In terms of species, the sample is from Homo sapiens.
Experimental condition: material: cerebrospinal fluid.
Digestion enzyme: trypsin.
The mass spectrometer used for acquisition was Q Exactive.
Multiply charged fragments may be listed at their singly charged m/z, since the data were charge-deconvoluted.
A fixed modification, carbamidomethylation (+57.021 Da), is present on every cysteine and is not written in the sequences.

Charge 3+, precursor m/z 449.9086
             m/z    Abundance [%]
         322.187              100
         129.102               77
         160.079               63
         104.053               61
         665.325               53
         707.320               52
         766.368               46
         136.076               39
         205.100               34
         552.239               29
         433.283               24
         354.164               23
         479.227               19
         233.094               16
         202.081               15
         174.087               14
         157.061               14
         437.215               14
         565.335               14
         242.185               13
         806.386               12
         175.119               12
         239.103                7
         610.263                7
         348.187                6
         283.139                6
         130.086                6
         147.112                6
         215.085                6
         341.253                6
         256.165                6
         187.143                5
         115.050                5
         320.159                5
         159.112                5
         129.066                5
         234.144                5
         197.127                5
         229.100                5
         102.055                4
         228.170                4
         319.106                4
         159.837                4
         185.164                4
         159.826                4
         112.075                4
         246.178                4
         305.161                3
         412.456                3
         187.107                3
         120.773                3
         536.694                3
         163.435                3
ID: NSVIKVPMMNSK
Certainty: 0.99
Could also be: nothing close
Modifications: none
Monoisotopic mass: 1346.7050 Da
Precursor mass error: -0.8 ppm
Share of listed intensity explained: 35%
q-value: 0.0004
Marked peaks: M immonium at 104.05, y1-H2O at 129.10, y1-NH3 at 130.09, y1 at 147.11, a2 at 174.09, b2 at 202.08, y2 at 234.14, b3-H2O at 283.14, int(VIK) at 341.25, y3 at 348.19, y6^2 at 354.16, y4 at 479.23, y5 at 610.26, y6 at 707.32, y7 at 806.39